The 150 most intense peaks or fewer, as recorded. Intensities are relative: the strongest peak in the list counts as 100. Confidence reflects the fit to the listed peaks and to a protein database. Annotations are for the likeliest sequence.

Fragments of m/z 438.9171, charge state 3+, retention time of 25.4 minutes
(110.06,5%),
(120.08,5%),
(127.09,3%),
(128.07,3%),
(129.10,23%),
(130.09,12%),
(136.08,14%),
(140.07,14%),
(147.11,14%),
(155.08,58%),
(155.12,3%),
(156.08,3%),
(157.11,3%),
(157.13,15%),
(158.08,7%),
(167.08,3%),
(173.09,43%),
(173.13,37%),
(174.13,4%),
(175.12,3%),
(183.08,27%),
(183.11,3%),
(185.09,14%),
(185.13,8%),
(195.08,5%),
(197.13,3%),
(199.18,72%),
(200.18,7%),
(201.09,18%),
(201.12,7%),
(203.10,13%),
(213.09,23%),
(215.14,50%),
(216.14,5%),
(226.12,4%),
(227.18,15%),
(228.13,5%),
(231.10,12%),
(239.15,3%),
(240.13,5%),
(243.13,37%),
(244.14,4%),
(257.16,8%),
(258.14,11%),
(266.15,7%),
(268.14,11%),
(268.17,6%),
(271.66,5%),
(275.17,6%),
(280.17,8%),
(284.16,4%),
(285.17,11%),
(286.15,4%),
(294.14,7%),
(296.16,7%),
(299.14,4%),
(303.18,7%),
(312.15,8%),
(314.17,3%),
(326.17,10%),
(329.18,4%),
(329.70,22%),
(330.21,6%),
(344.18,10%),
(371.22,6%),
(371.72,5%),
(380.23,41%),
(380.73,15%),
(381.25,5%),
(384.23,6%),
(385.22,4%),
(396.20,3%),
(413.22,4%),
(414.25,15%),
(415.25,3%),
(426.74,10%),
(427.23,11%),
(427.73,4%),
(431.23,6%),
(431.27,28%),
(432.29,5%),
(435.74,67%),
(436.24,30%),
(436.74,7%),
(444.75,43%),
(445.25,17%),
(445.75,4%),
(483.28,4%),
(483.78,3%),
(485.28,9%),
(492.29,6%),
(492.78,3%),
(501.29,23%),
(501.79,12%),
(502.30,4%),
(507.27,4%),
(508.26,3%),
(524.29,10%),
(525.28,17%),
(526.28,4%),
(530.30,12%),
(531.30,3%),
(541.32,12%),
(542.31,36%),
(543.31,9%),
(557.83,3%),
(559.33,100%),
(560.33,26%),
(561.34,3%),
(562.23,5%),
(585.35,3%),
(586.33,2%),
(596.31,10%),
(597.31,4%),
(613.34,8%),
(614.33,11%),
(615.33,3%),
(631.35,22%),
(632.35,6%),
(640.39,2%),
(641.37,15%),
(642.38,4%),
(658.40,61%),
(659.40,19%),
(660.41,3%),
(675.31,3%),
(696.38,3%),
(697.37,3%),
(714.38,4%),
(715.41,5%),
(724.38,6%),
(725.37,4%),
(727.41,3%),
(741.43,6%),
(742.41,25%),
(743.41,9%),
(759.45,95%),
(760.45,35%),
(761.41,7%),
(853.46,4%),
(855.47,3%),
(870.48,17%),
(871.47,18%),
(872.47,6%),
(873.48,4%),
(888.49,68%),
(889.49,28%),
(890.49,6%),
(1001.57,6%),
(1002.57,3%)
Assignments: 129.10 y(1)-H2O, 130.09 y(1)-NH3, 147.11 y(1), 157.13 internal AL-CO, 173.09 a(2), 173.13 internal TV-CO, 174.13 internal TV-CO iso1, 183.08 b(2)-H2O, 183.11 internal TV-H2O, 185.13 internal AL, 199.18 internal LI-CO, 200.18 internal LI-CO iso1, 201.09 b(2), 201.12 internal TV, 203.10 internal ET-CO, 213.09 internal ET-H2O, 215.14 internal IE-CO, 216.14 internal IE-CO iso1, 227.18 internal LI, 228.13 internal VQ, 231.10 internal ET, 243.13 internal IE, 244.14 internal IE iso1, 257.16 y(2)-H2O, 258.14 y(2)-NH3, 271.66 y(4)-NH3++, 275.17 y(2), 280.17 y(4)++, 285.17 internal QR, 296.16 b(3)-H2O, 314.17 b(3), 326.17 internal IET-H2O, 329.18 internal TVQ, 329.70 y(5)++, 330.21 y(5)++ iso1, 344.18 internal IET, 371.22 y(6)-H2O++, 371.72 y(6)-NH3++, 380.23 y(6)++, 380.73 y(6)++ iso1, 384.23 internal VQR, 413.22 internal QRQ, 414.25 y(3)-NH3, 415.25 y(3)-NH3 iso1, 431.27 y(3), 435.74 y(7)-H2O++, 436.24 y(7)-H2O++ iso1, 436.74 y(7)-H2O++ iso2, 444.75 y(7)++, 445.25 y(7)++ iso1, 445.75 y(7)++ iso2, 485.28 internal TVQR, 492.29 y(8)-H2O++, 501.29 y(8)++, 501.79 y(8)++ iso1, 502.30 y(8)++ iso2, 541.32 y(4)-H2O, 542.31 y(4)-NH3, 543.31 y(4)-NH3 iso1, 557.83 y(9)++, 559.33 y(4), 560.33 y(4) iso1, 561.34 y(4) iso2, 641.37 y(5)-NH3, 642.38 y(5)-NH3 iso1, 658.40 y(5), 659.40 y(5) iso1, 660.41 y(5) iso2, 759.45 y(6), 760.45 y(6) iso1, 870.48 y(7)-H2O, 871.47 y(7)-NH3, 872.47 y(7)-NH3 iso1, 888.49 y(7), 889.49 y(7) iso1, 890.49 y(7) iso2, 1001.57 y(8), 1002.57 y(8) iso1
Proposed peptide: EALIETVQRQK
P(correct): 99%
Mods: none; Precursor error: -0.6 ppm; Intensity explained: 75%; Measured neutral mass: 1313.729 Da

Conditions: Sample details: run type: standard. Fragmented by HCD. These are synthetic peptides, not a digest.